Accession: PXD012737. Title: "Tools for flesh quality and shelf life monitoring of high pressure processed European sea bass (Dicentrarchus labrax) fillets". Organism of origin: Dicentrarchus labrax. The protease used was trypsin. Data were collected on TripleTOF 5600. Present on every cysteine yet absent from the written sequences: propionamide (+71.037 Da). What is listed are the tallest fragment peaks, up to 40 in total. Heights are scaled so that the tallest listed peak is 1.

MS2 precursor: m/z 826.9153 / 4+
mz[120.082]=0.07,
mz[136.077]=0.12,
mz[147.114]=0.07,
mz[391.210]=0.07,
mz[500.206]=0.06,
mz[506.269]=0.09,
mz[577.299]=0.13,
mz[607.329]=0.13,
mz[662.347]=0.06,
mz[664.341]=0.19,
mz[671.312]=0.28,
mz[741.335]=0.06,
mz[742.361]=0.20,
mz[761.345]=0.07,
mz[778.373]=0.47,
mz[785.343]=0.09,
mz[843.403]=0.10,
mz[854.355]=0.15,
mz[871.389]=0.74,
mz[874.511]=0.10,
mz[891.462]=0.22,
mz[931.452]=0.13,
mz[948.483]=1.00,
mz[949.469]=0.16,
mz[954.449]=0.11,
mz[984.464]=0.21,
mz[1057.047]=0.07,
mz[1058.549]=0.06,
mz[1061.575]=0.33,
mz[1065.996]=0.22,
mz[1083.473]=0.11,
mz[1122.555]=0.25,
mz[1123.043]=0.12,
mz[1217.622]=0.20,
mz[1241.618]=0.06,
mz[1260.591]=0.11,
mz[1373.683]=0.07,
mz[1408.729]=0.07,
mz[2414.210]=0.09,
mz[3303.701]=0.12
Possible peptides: {"QREEQAEPDGTEVADKIAYLLGLNSADMLK": 0.99}
Calculated mass: 3303.6293 Da
Share of listed intensity explained: 77%
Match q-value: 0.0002
Measured neutral mass: 3303.632 Da
Identified fragments:
mz[120.082]=0.07 "unassigned",
mz[136.077]=0.12 "imm(Y)",
mz[147.114]=0.07 "y1",
mz[391.210]=0.07 "unassigned",
mz[500.206]=0.06 "unassigned",
mz[506.269]=0.09 "y4",
mz[577.299]=0.13 "y5",
mz[607.329]=0.13 "unassigned",
mz[662.347]=0.06 "unassigned",
mz[664.341]=0.19 "y6",
mz[671.312]=0.28 "b5",
mz[741.335]=0.06 "unassigned",
mz[742.361]=0.20 "b6",
mz[761.345]=0.07 "y7-NH3",
mz[778.373]=0.47 "y7",
mz[785.343]=0.09 "unassigned",
mz[843.403]=0.10 "unassigned",
mz[854.355]=0.15 "b7-NH3",
mz[871.389]=0.74 "b7",
mz[874.511]=0.10 "unassigned",
mz[891.462]=0.22 "y8",
mz[931.452]=0.13 "y9-NH3",
mz[948.483]=1.00 "y9",
mz[949.469]=0.16 "unassigned",
mz[954.449]=0.11 "unassigned",
mz[984.464]=0.21 "b18(2+)",
mz[1057.047]=0.07 "unassigned",
mz[1058.549]=0.06 "unassigned",
mz[1061.575]=0.33 "y10",
mz[1065.996]=0.22 "b19(2+)",
mz[1083.473]=0.11 "b9",
mz[1122.555]=0.25 "b20(2+)",
mz[1123.043]=0.12 "unassigned",
mz[1217.622]=0.20 "y23(2+)",
mz[1241.618]=0.06 "unassigned",
mz[1260.591]=0.11 "unassigned",
mz[1373.683]=0.07 "unassigned",
mz[1408.729]=0.07 "y13",
mz[2414.210]=0.09 "b22",
mz[3303.701]=0.12 "unassigned"